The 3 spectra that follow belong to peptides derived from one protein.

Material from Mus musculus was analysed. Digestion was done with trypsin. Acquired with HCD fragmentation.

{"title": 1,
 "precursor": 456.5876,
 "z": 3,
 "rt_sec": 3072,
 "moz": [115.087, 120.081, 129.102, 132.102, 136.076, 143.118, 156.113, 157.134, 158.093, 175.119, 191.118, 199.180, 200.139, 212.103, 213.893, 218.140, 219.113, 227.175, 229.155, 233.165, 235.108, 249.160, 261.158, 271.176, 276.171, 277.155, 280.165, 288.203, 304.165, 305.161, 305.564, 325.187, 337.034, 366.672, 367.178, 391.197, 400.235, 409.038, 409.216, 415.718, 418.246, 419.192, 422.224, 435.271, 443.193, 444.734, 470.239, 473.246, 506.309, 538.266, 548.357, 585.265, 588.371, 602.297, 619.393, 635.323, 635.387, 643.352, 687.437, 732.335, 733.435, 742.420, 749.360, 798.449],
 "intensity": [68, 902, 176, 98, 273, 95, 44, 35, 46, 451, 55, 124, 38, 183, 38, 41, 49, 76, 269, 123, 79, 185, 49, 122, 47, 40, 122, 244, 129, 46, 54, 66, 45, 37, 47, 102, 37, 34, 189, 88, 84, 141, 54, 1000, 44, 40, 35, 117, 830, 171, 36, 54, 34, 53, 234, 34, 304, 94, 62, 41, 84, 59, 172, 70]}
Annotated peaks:
* 175.119 = y1 +R
* 288.203 = y2 +I
* 435.271 = y3 +F
* 218.140 = y3++
* 506.309 = y4 +A
* 619.393 = y5 +L
* 733.435 = y6 +N
* 276.171 = b2 +FK
* 391.197 = b3 +D
* 538.266 = b4 +F
* 635.323 = b5 +P
* 749.360 = b6 +N
* 158.093 = y1-NH3
* 271.176 = y2-NH3
* 418.246 = y3-NH3
* 732.335 = b6-NH3
* 366.672 = b6-NH3++
* 191.118 = AF-CO internal
* 212.103 = PN internal
* 219.113 = AF internal
* 233.165 = FI-CO internal
* 261.158 = FI internal
* 325.187 = PNL internal
* 120.081 = imm. F
Matches:
1. FKDFPNLAFIR | very strong

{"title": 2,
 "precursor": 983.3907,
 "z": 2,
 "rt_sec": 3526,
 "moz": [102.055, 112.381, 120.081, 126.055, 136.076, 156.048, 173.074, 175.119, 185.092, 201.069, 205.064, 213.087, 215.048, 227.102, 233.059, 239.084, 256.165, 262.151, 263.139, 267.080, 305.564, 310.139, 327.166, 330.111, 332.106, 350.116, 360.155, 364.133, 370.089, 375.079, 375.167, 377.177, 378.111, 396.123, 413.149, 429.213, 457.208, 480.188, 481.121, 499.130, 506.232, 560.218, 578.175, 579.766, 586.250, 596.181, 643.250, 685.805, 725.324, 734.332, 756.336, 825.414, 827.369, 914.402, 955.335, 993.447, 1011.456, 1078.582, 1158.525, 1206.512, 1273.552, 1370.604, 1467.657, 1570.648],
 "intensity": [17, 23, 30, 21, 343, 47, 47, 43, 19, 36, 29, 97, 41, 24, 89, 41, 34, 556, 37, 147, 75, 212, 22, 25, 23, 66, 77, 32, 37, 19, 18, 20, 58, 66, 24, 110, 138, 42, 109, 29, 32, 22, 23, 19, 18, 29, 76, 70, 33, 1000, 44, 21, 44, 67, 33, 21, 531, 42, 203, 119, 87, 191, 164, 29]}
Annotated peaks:
* 175.119 = y1 +R
* 262.151 = y2 +S
* 377.177 = y3 +D
* 480.188 = y4 +C
* 643.250 = y5 +Y
* 756.336 = y6 +L
* 827.369 = y7 +A
* 914.402 = y8 +S
* 1011.456 = y9 +P
* 506.232 = y9++
* 1158.525 = y10 +F
* 579.766 = y10++
* 1273.552 = y11 +D
* 1370.604 = y12 +P
* 685.805 = y12++
* 1467.657 = y13 +P
* 734.332 = y13++
* 233.059 = b2 +EC
* 396.123 = b3 +Y
* 499.130 = b4 +C
* 596.181 = b5 +P
* 955.335 = b8 +PDF
* 360.155 = y3-NH3
* 993.447 = y9-H2O
* 725.324 = y13-H2O++
* 215.048 = b2-H2O
* 378.111 = b3-H2O
* 481.121 = b4-H2O
* 578.175 = b5-H2O
* 102.055 = a1
* 205.064 = a2
* 173.074 = CP-CO internal
* 185.092 = PS internal
* 201.069 = CP internal
* 213.087 = PD internal
* 239.084 = CY-CO internal
* 267.080 = CY internal
* 310.139 = PPD internal
* 364.133 = YCP internal
* 370.089 = CYC internal
* 413.149 = CPPD internal
* 457.208 = PPDF internal
* 120.081 = imm. F
* 136.076 = imm. Y
Matches:
1. ECYCPPDFPSALYCDSR | very strong

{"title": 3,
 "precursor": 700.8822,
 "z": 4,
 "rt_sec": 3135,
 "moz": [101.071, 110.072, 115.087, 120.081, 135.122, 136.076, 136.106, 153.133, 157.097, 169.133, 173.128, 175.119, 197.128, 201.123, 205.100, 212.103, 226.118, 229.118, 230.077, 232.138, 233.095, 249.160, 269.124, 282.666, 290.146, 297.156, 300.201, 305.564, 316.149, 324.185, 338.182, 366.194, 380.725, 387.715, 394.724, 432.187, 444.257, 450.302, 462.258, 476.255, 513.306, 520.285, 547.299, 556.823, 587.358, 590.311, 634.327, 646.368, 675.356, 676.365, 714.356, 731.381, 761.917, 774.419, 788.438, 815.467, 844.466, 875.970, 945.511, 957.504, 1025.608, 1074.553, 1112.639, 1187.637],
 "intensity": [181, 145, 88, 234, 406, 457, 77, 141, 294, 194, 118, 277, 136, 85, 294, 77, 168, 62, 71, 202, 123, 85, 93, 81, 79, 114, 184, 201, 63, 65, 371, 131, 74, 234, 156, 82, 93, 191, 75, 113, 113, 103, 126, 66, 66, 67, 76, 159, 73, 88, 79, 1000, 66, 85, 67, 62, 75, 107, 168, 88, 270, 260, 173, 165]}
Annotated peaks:
* 153.133 = y1 +K[Label:13C(6)]
* 300.201 = y2 +F
* 232.138 = y3++ +Y
* 520.285 = y4 +G
* 634.327 = y5 +N
* 731.381 = y6 +P
* 366.194 = y6++
* 844.466 = y7 +I
* 945.511 = y8 +T
* 1074.553 = y9 +E
* 1187.637 = y10 +I
* 761.917 = y13++ +SNK[Label:13C(6)]
* 875.970 = y15++ +LD
* 957.504 = y16++ +Y
* 676.365 = y17+++ +L
* 197.128 = b2 +VP
* 646.368 = b6
* 774.419 = b7 +Q
* 387.715 = b7++
* 444.257 = b8++ +L
* 135.122 = y1-H2O
* 136.106 = y1-NH3
* 714.356 = y6-NH3
* 169.133 = a2
* 201.123 = LD-CO internal
* 212.103 = PN internal
* 226.118 = PQ internal
* 229.118 = LD internal
* 249.160 = NK[Label:13C(6)] internal
* 269.124 = PNG internal
* 297.156 = PQA internal
* 316.149 = LDS internal
* 432.187 = PNGY internal
* 547.299 = PQAIH internal
* 675.356 = PQAIHQ internal
* 101.071 = imm. Q
* 110.072 = imm. H
* 120.081 = imm. F
* 136.076 = imm. Y
Matches:
1. VPQAIHQLYLDSNK[Label:13C(6)]IETIPNGYFK[Label:13C(6)] | very strong

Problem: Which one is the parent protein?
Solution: Prolargin (Prelp, Q9JK53).

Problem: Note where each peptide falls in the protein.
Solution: ECYCPPDFPSALYCDSR (72-88), VPQAIHQLYLDSNKIETIPNGYFK (236-259), FKDFPNLAFIR (258-268).

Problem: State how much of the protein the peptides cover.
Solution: They cover 50 of 378 residues (13%).